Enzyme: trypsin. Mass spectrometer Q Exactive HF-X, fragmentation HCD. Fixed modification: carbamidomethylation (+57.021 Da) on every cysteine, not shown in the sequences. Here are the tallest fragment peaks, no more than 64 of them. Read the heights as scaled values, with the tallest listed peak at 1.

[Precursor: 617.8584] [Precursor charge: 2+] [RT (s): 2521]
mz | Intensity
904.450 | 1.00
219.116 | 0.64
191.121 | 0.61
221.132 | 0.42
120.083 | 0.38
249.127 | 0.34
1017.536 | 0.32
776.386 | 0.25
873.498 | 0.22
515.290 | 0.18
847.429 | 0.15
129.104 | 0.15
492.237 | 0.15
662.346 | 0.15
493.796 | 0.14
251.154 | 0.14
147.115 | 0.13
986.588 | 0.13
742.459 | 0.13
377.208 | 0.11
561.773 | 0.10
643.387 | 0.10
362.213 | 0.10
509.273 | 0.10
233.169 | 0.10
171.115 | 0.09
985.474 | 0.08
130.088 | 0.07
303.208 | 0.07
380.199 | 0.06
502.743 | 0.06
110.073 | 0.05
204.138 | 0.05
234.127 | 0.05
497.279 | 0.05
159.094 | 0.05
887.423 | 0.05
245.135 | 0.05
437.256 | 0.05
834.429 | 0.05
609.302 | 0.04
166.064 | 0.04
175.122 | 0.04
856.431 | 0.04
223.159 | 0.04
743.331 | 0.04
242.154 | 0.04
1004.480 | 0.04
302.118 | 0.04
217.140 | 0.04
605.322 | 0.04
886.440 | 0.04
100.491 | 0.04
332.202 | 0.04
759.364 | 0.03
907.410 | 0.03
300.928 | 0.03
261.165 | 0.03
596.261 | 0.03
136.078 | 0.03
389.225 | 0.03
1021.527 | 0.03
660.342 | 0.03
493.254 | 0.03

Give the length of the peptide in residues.
Residues: 11.

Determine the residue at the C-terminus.
Lysine, i.e. K.

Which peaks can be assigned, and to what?
120.083 = immonium F; 129.104 = y1-H2O; 130.088 = y1-NH3; 147.115 = y1; 221.132 = a2; 249.127 = b2; 303.208 = y3; 362.213 = b3; 437.256 = y8++; 493.254 = b4; 493.796 = y9++; 497.279 = y5-H2O; 515.290 = y5; 643.387 = y6; 742.459 = y7; 873.498 = y8; 986.588 = y9

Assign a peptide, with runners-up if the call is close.
TFIMVKPDGVK
Confidence in the match: 0.99
Probably mixed in: AFIGANGIDTEK (2+, m/z 618.33): 219.116 = b2; 332.202 = b3; 377.208 = y3; 389.225 = b4; 492.237 = y4; 605.322 = y5; 662.346 = y6; 776.386 = y7; 847.429 = y8; 904.450 = y9; 1017.536 = y10